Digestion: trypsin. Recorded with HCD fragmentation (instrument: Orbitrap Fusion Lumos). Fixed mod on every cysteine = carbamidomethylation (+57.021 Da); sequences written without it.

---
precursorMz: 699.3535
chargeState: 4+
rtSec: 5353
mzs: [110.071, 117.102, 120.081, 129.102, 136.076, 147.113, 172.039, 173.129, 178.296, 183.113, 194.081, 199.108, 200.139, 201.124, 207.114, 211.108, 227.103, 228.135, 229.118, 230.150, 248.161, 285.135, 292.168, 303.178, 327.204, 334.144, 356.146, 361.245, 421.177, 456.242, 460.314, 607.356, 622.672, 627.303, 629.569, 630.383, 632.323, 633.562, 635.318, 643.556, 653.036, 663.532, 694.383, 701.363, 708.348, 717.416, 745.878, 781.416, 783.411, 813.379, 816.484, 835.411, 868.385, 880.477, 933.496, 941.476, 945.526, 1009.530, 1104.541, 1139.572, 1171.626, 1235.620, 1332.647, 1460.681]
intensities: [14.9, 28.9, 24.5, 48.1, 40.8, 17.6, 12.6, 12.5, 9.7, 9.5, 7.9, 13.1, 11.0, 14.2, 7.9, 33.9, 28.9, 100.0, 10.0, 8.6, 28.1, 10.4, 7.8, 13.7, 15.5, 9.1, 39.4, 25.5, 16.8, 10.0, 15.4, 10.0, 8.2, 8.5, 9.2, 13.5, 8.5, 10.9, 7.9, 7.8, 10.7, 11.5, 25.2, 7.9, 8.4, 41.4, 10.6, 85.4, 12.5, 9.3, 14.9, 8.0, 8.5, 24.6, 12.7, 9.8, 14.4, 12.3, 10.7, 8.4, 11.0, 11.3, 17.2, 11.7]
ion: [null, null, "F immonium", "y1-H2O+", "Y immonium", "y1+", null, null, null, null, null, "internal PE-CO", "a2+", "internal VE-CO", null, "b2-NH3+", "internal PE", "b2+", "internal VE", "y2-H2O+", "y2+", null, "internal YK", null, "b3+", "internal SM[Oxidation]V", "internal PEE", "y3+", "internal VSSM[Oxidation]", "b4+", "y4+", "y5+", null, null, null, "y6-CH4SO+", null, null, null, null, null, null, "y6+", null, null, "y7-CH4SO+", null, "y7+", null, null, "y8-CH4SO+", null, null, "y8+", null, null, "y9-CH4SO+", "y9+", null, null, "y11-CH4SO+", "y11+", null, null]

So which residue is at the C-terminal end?
K = lysine.

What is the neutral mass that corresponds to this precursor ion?
(m/z − 1.00728) × 4 = 2793.385 Da.

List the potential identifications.
VQVEYKGETKSFYPEEVSSM[Oxidation]VLTK (very high, 99%)

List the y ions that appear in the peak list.
y1, y2, y3, y4, y5, y6, y7, y8, y9 and y11.

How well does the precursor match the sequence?
The calculated m/z comes out at 699.3518, for an error of +2.4 ppm.

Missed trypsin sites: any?
2 altogether: after K6 and K10.